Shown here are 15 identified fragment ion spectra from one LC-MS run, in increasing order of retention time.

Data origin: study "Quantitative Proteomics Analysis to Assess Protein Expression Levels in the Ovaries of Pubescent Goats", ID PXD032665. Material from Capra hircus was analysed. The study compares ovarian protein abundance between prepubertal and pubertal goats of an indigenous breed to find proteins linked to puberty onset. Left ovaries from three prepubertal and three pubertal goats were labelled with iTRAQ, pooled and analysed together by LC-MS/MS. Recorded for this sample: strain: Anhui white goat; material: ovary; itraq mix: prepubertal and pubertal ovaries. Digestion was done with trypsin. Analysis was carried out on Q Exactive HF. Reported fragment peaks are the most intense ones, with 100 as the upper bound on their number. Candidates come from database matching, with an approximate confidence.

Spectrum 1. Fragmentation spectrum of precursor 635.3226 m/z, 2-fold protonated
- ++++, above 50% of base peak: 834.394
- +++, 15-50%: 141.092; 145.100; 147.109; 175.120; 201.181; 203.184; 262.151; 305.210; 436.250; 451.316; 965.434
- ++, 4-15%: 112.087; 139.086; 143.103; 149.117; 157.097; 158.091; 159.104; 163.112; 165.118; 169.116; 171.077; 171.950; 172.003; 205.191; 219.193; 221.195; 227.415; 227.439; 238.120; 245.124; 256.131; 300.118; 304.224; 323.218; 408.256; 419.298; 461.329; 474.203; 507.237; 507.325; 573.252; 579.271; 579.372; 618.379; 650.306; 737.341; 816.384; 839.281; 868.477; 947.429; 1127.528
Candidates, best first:
1. (itraq8)-MPSASTESR 99%
Mass error: -2.4 ppm | Share of listed intensity explained: 42% | Cleavages seen: 6 of 8 | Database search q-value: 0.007
Fragment ions:
175.120 → y1
262.151 → y2
579.271 → y5
650.306 → y6
737.341 → y7
834.394 → y8
436.250 → b1
158.091 → y1-NH3
245.124 → y2-NH3
816.384 → y8-H2O
408.256 → a1
573.252 → int(PSASTE)
112.087 → imm(R-NH3)
305.210 → intact tag

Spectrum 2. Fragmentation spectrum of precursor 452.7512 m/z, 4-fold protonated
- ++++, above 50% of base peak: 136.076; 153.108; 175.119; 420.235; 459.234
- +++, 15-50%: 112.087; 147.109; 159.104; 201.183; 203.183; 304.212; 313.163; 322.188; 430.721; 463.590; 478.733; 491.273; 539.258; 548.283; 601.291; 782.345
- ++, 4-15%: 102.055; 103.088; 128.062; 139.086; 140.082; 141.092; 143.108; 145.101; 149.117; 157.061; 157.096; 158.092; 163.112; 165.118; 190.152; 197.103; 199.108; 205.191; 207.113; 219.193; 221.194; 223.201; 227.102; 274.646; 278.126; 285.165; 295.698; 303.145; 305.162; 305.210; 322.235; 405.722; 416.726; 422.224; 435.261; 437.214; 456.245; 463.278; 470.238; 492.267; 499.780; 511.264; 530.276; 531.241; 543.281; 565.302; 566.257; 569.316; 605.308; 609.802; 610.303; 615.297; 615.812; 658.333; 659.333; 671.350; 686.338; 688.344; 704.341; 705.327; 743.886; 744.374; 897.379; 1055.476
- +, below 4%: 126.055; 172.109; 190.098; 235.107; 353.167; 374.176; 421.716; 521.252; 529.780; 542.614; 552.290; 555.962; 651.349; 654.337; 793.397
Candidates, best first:
1. (itraq8)-DAYREFDRK(itraq8) 98%
Mass error: -4.5 ppm | Share of listed intensity explained: 28% | Cleavages seen: 6 of 8 | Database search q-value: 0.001
Fragment ions:
304.212 → y2²⁺
435.261 → y4²⁺
499.780 → y5²⁺
463.590 → y8³⁺
420.235 → b1
491.273 → b2
654.337 → b3
405.722 → b4²⁺
470.238 → b5²⁺
601.291 → b7²⁺
295.698 → y2-NH3²⁺
569.316 → y6-NH3²⁺
463.278 → a2
102.055 → imm(E)
112.087 → imm(R-NH3)
136.076 → imm(Y)
305.210 → intact tag

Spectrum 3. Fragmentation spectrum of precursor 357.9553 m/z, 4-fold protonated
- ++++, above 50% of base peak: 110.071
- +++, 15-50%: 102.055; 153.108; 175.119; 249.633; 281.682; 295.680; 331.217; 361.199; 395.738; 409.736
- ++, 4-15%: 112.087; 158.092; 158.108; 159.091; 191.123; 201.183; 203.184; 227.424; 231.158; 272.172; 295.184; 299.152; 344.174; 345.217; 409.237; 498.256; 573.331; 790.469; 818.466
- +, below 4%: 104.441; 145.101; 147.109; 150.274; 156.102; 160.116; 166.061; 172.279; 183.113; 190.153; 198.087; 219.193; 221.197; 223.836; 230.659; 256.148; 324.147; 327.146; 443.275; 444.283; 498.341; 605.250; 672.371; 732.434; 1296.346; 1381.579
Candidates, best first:
1. (itraq8)-REVELHWR 99%
Mass error: -1.4 ppm | Share of listed intensity explained: 60% | Cleavages seen: 7 of 7 | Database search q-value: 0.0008
Fragment ions:
175.119 → y1
361.199 → y2
498.256 → y3
249.633 → y3²⁺
231.158 → b1²⁺
295.680 → b2²⁺
345.217 → b3²⁺
818.466 → b4
409.736 → b4²⁺
158.092 → y1-NH3
344.174 → y2-NH3
573.331 → b2-NH3
790.469 → a4
324.147 → int(HW)
102.055 → imm(E)
110.071 → imm(H)
112.087 → imm(R-NH3)
159.091 → imm(W)

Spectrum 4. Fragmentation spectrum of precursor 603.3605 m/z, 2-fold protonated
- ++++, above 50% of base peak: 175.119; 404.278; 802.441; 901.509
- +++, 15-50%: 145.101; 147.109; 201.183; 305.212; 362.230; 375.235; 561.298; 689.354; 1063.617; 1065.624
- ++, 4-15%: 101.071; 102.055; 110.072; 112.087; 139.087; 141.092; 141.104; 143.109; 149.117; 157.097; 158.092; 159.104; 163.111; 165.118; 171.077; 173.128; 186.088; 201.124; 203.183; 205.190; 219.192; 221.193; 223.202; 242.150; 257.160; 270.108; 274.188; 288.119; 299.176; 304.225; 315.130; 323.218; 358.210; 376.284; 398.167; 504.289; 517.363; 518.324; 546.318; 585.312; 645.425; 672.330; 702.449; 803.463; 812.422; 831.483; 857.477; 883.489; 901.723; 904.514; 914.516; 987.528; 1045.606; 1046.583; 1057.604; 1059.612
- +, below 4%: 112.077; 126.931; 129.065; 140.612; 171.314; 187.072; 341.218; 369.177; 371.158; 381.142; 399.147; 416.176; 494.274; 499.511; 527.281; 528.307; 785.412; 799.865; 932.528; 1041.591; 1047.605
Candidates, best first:
1. (itraq8)-VLQGETVR 99%
Mass error: -1.5 ppm | Share of listed intensity explained: 41% | Cleavages seen: 7 of 7 | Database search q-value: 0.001
Fragment ions:
175.119 → y1
274.188 → y2
375.235 → y3
561.298 → y5
689.354 → y6
802.441 → y7
404.278 → b1
517.363 → b2
645.425 → b3
702.449 → b4
831.483 → b5
932.528 → b6
158.092 → y1-NH3
257.160 → y2-NH3
358.210 → y3-NH3
672.330 → y6-NH3
785.412 → y7-NH3
914.516 → b6-H2O
376.284 → a1
270.108 → int(GET-H2O)
288.119 → int(GET)
315.130 → int(QGE)
416.176 → int(QGET)
101.071 → imm(Q)
102.055 → imm(E)
112.087 → imm(R-NH3)
305.212 → intact tag

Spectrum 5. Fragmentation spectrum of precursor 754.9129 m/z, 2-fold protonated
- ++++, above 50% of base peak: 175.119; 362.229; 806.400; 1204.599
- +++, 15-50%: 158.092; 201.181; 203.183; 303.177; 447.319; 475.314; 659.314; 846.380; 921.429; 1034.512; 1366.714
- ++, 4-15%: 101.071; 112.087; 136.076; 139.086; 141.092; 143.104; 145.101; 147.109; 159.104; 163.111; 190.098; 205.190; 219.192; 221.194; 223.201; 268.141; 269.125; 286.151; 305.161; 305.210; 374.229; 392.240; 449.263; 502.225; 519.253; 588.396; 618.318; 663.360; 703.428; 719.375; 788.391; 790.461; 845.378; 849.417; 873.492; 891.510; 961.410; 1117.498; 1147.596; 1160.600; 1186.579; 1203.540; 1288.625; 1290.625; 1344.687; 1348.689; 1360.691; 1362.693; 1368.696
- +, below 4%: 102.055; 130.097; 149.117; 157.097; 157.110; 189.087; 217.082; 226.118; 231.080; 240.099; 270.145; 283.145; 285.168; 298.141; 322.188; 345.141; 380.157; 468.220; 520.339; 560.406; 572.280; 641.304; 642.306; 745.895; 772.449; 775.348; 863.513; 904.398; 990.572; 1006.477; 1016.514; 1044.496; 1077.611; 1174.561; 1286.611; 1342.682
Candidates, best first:
1. (itraq8)-GIIDSTVSEQR 99%
Mass error: -2.4 ppm | Share of listed intensity explained: 46% | Cleavages seen: 10 of 10 | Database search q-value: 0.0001
Fragment ions:
175.119 → y1
303.177 → y2
519.253 → y4
618.318 → y5
719.375 → y6
806.400 → y7
921.429 → y8
1034.512 → y9
1147.596 → y10
362.229 → b1
475.314 → b2
588.396 → b3
703.428 → b4
790.461 → b5
891.510 → b6
990.572 → b7
1077.611 → b8
157.110 → y1-H2O
158.092 → y1-NH3
285.168 → y2-H2O
286.151 → y2-NH3
502.225 → y4-NH3
788.391 → y7-H2O
904.398 → y8-NH3
772.449 → b5-H2O
873.492 → b6-H2O
447.319 → a2
560.406 → a3
863.513 → a6
189.087 → int(ST)
217.082 → int(SE)
345.141 → int(SEQ)
101.071 → imm(Q)
102.055 → imm(E)
112.087 → imm(R-NH3)
305.210 → intact tag
Probably mixed in: (itraq8)-SGVDADSSYFR, 2+, precursor 754.37. Ions: y2 322.188, b2 449.263, y4 572.280, y5 659.314, b4 663.360, y7 845.378

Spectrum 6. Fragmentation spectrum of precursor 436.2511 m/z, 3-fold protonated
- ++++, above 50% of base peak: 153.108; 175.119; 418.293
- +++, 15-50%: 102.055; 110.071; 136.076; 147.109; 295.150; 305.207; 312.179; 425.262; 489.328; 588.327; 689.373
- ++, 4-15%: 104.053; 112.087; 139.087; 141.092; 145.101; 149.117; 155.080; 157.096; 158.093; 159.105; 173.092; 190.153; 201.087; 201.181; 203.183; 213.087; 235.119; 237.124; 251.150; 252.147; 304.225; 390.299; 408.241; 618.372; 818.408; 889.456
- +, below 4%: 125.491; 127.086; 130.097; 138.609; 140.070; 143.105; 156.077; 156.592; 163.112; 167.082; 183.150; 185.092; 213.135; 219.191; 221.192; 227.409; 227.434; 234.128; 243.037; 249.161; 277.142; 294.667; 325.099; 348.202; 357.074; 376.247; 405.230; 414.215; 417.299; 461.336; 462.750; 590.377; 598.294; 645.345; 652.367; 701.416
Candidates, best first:
1. (itraq8)-LAETYLHR 99%
Mass error: -2.5 ppm | Share of listed intensity explained: 59% | Cleavages seen: 7 of 7 | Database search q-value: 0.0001
Fragment ions:
175.119 → y1
312.179 → y2
156.592 → y2²⁺
425.262 → y3
213.135 → y3²⁺
588.327 → y4
294.667 → y4²⁺
689.373 → y5
818.408 → y6
889.456 → y7
418.293 → b1
489.328 → b2
618.372 → b3
158.093 → y1-NH3
295.150 → y2-NH3
408.241 → y3-NH3
701.416 → b4-H2O
390.299 → a1
461.336 → a2
590.377 → a3
173.092 → int(AE-CO)
201.087 → int(AE)
251.150 → int(LH)
414.215 → int(YLH)
102.055 → imm(E)
110.071 → imm(H)
112.087 → imm(R-NH3)
136.076 → imm(Y)

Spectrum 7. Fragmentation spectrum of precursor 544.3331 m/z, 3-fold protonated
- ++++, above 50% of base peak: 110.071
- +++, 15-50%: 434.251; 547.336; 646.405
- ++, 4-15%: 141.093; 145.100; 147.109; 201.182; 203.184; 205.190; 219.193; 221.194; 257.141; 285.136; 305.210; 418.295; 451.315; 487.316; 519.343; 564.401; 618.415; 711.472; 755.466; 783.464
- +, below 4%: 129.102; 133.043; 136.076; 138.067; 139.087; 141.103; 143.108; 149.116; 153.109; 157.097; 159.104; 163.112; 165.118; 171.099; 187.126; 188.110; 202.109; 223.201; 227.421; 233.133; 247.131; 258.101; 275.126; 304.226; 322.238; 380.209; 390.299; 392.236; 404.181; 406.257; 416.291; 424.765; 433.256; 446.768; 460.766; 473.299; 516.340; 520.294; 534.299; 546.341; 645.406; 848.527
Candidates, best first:
1. (itraq8)-ELVHHFLK(itraq8) 99%
Mass error: -2.5 ppm | Share of listed intensity explained: 66% | Cleavages seen: 7 of 7 | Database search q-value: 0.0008
Fragment ions:
451.315 → y1
564.401 → y2
711.472 → y3
848.527 → y4
424.765 → y4²⁺
434.251 → b1
547.336 → b2
646.405 → b3
783.464 → b4
392.236 → b4²⁺
460.766 → b5²⁺
534.299 → b6²⁺
406.257 → a1
519.343 → a2
618.415 → a3
755.466 → a4
247.131 → int(HH-CO)
257.141 → int(HF-CO)
275.126 → int(HH)
285.136 → int(HF)
110.071 → imm(H)
305.210 → intact tag

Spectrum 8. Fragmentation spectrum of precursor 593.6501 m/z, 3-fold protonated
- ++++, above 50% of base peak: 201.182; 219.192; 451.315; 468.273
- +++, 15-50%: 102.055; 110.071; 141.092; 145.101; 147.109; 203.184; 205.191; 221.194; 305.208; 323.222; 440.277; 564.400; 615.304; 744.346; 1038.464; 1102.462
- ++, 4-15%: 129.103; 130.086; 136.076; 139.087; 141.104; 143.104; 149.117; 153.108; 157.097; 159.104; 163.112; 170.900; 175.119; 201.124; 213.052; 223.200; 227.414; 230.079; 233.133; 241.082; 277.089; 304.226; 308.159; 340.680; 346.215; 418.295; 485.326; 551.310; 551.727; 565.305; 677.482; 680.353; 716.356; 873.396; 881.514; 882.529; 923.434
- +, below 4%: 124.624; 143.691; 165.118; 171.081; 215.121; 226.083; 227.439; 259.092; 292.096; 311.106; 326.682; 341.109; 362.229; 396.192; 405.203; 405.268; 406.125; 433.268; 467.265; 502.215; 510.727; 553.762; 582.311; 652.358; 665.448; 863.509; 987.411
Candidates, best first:
1. (itraq8)-YM(ox)EENDLLK(itraq8) 99%
Mass error: -5.4 ppm | Share of listed intensity explained: 43% | Cleavages seen: 7 of 8 | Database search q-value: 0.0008
Fragment ions:
451.315 → y1
564.400 → y2
677.482 → y3
468.273 → b1
615.304 → b2
744.346 → b3
873.396 → b4
1102.462 → b6
551.310 → b2-CH4SO
680.353 → b3-CH4SO
923.434 → b5-CH4SO
1038.464 → b6-CH4SO
440.277 → a1
716.356 → a3
406.125 → int(M(ox)EE)
102.055 → imm(E)
136.076 → imm(Y)
305.208 → intact tag

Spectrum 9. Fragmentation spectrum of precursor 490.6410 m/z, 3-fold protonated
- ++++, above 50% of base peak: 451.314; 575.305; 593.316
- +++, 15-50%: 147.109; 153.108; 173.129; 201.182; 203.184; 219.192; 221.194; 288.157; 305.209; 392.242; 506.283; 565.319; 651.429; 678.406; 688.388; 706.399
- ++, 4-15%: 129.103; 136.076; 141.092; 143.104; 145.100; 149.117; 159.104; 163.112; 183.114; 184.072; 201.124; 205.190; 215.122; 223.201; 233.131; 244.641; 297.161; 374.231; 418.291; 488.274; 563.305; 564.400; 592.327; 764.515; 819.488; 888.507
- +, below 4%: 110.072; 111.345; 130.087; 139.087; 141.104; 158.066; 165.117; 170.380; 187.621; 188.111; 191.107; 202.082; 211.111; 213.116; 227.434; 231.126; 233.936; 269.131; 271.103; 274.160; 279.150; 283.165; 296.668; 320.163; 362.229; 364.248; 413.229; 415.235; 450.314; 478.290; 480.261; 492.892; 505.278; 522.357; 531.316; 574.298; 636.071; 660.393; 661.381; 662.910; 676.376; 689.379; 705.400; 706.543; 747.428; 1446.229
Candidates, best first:
1. (itraq8)-SNSLISIK(itraq8) 99%
Mass error: -4.3 ppm | Share of listed intensity explained: 57% | Cleavages seen: 7 of 7 | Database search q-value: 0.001
Fragment ions:
451.314 → y1
564.400 → y2
651.429 → y3
764.515 → y4
392.242 → b1
506.283 → b2
593.316 → b3
706.399 → b4
819.488 → b5
488.274 → b2-H2O
575.305 → b3-H2O
688.388 → b4-H2O
888.507 → b6-H2O
364.248 → a1
478.290 → a2
565.319 → a3
678.406 → a4
173.129 → int(SL-CO)
184.072 → int(NS-H2O)
201.124 → int(SL)
202.082 → int(NS)
305.209 → intact tag

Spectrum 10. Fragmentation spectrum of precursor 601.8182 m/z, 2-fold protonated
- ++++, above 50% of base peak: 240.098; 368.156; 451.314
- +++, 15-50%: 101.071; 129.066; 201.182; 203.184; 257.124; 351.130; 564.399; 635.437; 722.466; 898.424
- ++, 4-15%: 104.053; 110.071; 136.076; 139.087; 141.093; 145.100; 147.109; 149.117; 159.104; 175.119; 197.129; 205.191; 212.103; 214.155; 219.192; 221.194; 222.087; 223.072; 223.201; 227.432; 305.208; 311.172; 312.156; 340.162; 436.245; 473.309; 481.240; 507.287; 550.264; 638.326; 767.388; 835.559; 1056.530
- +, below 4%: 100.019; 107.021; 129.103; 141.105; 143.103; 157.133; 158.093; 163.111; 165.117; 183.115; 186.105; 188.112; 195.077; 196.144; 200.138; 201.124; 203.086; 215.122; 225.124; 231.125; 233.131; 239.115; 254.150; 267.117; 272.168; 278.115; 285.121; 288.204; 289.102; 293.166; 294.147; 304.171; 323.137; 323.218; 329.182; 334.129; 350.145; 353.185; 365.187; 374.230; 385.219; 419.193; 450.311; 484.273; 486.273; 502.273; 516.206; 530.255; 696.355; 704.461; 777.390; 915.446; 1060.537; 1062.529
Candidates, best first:
1. (itraq8)-MAMYNLR 85%
Mass error: -3.0 ppm | Share of listed intensity explained: 11% | Cleavages seen: 5 of 6 | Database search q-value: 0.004
Fragment ions:
175.119 → y1
288.204 → y2
696.355 → y5
767.388 → y6
436.245 → b1
507.287 → b2
638.326 → b3
915.446 → b5
158.093 → y1-NH3
385.219 → y3-NH3
340.162 → y5-NH3²⁺
898.424 → b5-NH3
104.053 → imm(M)
136.076 → imm(Y)

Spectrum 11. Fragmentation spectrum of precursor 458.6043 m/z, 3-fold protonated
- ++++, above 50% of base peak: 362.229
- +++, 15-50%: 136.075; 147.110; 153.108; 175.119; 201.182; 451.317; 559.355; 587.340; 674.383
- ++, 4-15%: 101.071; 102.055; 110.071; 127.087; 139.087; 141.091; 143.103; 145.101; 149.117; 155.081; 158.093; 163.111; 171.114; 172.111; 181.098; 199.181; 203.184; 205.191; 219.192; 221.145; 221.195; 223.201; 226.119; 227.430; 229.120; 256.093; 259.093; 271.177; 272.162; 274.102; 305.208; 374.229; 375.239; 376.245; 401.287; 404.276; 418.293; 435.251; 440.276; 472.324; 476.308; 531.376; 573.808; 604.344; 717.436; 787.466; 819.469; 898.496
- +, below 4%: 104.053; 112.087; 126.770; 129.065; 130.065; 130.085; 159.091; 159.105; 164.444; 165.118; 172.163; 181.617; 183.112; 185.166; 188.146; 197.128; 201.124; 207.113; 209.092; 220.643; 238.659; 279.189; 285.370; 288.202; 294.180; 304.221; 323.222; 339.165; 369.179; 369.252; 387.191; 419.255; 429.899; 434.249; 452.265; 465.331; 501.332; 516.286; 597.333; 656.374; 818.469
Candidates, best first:
1. (itraq8)-GPQLDSALIR 99%
Mass error: -5.1 ppm | Share of listed intensity explained: 36% | Cleavages seen: 8 of 9 | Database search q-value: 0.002
Fragment ions:
175.119 → y1
288.202 → y2
401.287 → y3
472.324 → y4
559.355 → y5
674.383 → y6
787.466 → y7
362.229 → b1
587.340 → b3
158.093 → y1-NH3
271.177 → y2-NH3
656.374 → y6-H2O
898.496 → y8-NH3
256.093 → int(DSA-H2O)
272.162 → int(SAL)
274.102 → int(DSA)
101.071 → imm(Q)
112.087 → imm(R-NH3)

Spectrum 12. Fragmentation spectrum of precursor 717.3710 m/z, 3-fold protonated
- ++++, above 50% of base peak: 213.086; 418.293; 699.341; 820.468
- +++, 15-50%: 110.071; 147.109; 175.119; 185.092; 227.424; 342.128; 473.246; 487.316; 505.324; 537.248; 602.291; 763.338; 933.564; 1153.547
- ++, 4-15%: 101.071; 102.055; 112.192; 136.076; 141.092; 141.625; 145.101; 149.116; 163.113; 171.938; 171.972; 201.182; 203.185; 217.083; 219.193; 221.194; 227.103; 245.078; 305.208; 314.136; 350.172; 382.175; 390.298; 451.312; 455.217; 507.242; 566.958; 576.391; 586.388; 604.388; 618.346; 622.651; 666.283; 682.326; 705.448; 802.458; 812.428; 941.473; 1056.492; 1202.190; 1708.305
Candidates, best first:
1. (itraq8)-ISVTDIPDELPESQM(ox)R 99%
Mass error: +1.5 ppm | Share of listed intensity explained: 65% | Cleavages seen: 10 of 15 | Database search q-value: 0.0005
Fragment ions:
175.119 → y1
537.248 → y4
666.283 → y5
763.338 → y6
382.175 → y6²⁺
418.293 → b1
505.324 → b2
604.388 → b3
705.448 → b4
820.468 → b5
933.564 → b6
473.246 → y4-CH4SO
602.291 → y5-CH4SO
699.341 → y6-CH4SO
350.172 → y6-CH4SO²⁺
812.428 → y7-CH4SO
1056.492 → y9-CH4SO
1153.547 → y10-CH4SO
487.316 → b2-H2O
586.388 → b3-H2O
802.458 → b5-H2O
390.298 → a1
576.391 → a3
314.136 → int(PES)
342.128 → int(PDE)
101.071 → imm(Q)
102.055 → imm(E)

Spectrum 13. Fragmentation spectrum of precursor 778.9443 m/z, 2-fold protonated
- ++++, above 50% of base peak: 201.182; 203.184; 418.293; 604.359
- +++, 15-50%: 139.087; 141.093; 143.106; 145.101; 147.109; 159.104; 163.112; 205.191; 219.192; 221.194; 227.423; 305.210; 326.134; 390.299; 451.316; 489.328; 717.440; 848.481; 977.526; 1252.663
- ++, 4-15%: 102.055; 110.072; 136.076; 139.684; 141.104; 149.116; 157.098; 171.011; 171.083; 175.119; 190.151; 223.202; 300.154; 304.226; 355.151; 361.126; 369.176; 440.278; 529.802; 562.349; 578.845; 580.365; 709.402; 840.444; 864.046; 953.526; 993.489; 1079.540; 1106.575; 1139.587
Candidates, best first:
1. (itraq8)-LADLMEEK(itraq8) 99%
Mass error: -0.0 ppm | Share of listed intensity explained: 39% | Cleavages seen: 7 of 7 | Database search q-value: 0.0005
Fragment ions:
451.316 → y1
580.365 → y2
709.402 → y3
840.444 → y4
953.526 → y5
1139.587 → y7
418.293 → b1
489.328 → b2
604.359 → b3
717.440 → b4
848.481 → b5
977.526 → b6
1106.575 → b7
562.349 → y2-H2O
390.299 → a1
300.154 → int(ADL)
102.055 → imm(E)
305.210 → intact tag

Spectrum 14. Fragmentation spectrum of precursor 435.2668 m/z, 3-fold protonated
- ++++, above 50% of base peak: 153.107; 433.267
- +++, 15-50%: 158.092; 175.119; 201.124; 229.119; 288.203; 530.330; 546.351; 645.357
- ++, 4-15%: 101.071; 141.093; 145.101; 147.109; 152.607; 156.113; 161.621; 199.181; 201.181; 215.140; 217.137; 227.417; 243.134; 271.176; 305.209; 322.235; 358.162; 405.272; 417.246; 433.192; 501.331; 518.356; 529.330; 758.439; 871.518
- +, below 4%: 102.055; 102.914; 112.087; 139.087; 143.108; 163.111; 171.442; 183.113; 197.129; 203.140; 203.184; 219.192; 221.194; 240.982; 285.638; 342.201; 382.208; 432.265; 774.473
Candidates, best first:
1. (itraq8)-QLLDLELR 99%
Mass error: -2.2 ppm | Share of listed intensity explained: 67% | Cleavages seen: 7 of 7 | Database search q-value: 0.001
Fragment ions:
175.119 → y1
288.203 → y2
417.246 → y3
530.330 → y4
645.357 → y5
758.439 → y6
871.518 → y7
433.267 → b1
546.351 → b2
774.473 → b4
158.092 → y1-NH3
271.176 → y2-NH3
529.330 → b2-NH3
405.272 → a1
518.356 → a2
201.124 → int(LD-CO)
215.140 → int(LE-CO)
229.119 → int(LD)
243.134 → int(LE)
342.201 → int(LLD)
358.162 → int(DLE)
101.071 → imm(Q)
102.055 → imm(E)
112.087 → imm(R-NH3)

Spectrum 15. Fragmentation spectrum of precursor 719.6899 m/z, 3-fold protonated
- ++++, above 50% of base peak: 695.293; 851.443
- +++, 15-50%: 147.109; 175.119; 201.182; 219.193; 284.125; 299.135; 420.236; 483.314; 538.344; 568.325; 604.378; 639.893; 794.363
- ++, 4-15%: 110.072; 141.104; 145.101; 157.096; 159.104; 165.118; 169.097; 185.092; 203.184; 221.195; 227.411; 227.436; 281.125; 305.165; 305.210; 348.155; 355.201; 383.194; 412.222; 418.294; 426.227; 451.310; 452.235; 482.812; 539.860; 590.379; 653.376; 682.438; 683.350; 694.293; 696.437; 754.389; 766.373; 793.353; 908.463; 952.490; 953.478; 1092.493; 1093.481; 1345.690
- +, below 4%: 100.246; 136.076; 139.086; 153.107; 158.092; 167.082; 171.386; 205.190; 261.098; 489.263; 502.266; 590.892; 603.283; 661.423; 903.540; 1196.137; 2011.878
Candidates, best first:
1. (itraq8)-DC(cam)DVPSNLTPADVFFR 99%
Mass error: -1.7 ppm | Share of listed intensity explained: 57% | Cleavages seen: 10 of 15 | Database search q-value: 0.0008
Fragment ions:
175.119 → y1
568.325 → y4
683.350 → y5
754.389 → y6
851.443 → y7
426.227 → y7²⁺
952.490 → y8
420.236 → b1
695.293 → b3
794.363 → b4
1092.493 → b7
158.092 → y1-NH3
305.165 → y2-NH3
452.235 → y3-NH3
1345.690 → y12-H2O
766.373 → a4
141.104 → int(PA-CO)
157.096 → int(PS-CO)
167.082 → int(PS-H2O)
169.097 → int(PA)
185.092 → int(PS)
281.125 → int(PSN-H2O)
284.125 → int(PAD)
299.135 → int(PSN)
383.194 → int(PADV)
412.222 → int(PSNL)
305.210 → intact tag